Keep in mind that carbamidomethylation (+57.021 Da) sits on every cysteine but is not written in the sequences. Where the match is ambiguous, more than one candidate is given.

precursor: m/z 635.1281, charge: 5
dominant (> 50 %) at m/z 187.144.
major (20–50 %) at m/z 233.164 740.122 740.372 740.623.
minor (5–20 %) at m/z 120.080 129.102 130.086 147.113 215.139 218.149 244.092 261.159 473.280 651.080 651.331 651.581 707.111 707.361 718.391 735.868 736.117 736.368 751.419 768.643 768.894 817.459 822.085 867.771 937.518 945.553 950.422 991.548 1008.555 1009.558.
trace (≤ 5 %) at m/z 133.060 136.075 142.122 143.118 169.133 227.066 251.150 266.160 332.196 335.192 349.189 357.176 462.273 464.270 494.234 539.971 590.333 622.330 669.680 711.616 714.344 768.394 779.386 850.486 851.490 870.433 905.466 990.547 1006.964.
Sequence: TIDQIHKEAEMEEHREHIKVQQLMAK, probability 0.99
Formula: C135H223N41O43S2; Theoretical neutral mass: 3170.5965 Da; Error: +2.4 ppm; Share of listed intensity explained: 40%; Species: Homo sapiens
Peak assignments: 129.102 is y1-H2O; 130.086 is y1-NH3; 147.113 is y1; 187.144 is a2; 215.139 is b2; 218.149 is y2; 349.189 is y3; 357.176 is internal IDQ; 462.273 is y4; 473.280 is y8^2+; 494.234 is internal DQIH; 539.971 is y13^3+; 590.333 is y5; 669.680 is y16^3+; 718.391 is y6; 736.368 is y18^3+; 779.386 is y19^3+; 817.459 is y7; 822.085 is y20^3+; 867.771 is y21^3+; 905.466 is y22^3+; 945.553 is y8

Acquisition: The sample was obtained from Homo sapiens. Sample details: clinical group: histologically normal; time: fetal; material: liver; extract: basic reversed-phase peptide fractionation; method: basic reversed-phase fractionation, LTQ Orbitrap Elite; fraction: 02. Cleavage enzyme: trypsin. Fragmentation type: HCD.